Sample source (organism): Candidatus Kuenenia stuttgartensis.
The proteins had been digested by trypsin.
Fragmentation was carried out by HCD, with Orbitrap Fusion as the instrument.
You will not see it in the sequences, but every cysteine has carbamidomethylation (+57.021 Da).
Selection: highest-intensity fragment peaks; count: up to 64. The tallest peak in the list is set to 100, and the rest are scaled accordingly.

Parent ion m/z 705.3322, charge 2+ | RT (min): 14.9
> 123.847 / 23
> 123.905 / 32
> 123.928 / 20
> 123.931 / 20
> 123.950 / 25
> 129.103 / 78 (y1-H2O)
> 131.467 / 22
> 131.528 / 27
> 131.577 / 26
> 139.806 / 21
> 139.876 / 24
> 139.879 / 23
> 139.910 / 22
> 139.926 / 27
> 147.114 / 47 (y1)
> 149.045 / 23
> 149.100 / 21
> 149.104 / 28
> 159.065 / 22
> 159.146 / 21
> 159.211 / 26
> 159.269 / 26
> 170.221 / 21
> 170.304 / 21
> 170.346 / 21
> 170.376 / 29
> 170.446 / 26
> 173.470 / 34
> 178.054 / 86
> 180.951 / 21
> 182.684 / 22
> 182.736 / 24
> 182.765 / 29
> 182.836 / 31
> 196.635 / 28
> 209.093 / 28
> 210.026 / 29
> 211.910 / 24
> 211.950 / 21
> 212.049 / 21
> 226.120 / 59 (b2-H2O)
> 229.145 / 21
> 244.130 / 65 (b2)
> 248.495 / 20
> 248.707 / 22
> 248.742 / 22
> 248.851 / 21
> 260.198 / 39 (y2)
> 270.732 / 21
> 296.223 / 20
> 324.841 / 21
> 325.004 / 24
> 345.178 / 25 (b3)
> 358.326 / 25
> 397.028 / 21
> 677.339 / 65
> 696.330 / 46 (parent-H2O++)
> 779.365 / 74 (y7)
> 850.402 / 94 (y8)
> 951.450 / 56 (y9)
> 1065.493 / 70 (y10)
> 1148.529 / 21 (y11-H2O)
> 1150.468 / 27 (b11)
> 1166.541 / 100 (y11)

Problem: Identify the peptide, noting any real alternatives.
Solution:
1. DKTNTAGSMDEIK - firm

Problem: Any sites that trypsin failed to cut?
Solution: Number missed: 1, directly after K2.

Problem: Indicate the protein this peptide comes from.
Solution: Uncharacterized protein (KSMBR1_3396, A0A2C9CJM0, Kuenenia stuttgartiensis), residues 5 to 17; number of other genes with the same peptide: 2.